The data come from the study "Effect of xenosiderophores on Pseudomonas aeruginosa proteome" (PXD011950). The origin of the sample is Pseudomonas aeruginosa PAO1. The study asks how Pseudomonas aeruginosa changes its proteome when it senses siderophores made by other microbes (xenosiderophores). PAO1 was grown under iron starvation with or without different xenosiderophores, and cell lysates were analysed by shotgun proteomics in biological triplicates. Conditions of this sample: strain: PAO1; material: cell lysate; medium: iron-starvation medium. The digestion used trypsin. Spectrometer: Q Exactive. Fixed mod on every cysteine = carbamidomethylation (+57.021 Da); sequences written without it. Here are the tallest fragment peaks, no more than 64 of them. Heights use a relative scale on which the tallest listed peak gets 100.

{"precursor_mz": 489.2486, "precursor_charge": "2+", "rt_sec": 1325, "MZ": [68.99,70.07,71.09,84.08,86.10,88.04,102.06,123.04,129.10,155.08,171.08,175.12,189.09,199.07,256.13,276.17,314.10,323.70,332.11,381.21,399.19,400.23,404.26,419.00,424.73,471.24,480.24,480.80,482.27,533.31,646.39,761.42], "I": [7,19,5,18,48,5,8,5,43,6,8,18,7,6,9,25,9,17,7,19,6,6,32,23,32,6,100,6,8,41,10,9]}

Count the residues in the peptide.
The peptide is 8 residues long.

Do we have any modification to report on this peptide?
No, there is none to report.

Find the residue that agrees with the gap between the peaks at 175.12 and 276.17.
The spacing of 101.05 matches threonine (T), whose residue mass is 101.05.

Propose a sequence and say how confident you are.
ESDLEKTR
Reliability: very high, 99%

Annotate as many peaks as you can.
immonium K-NH3	84.08
immonium L/I	86.10
immonium D	88.04
a1	102.06
y1	175.12
a2	189.09
b2-H2O	199.07
y2	276.17
b3-H2O	314.10
y5++	323.70
b3	332.11
y6++	381.21
y3	404.26
y7++	424.73
precursor-H2O++	480.24
y4	533.31
y5	646.39
y6	761.42

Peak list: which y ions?
y1, y2, y3, y4, y5, y6 and y7.

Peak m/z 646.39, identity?
m/z 646.39 is due to y5, that is, the last 5 residues (LEKTR), charge 1+.

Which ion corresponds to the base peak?
The ion precursor-H2O++ gives the peak at m/z 480.24; it corresponds to the whole peptide after loss of water.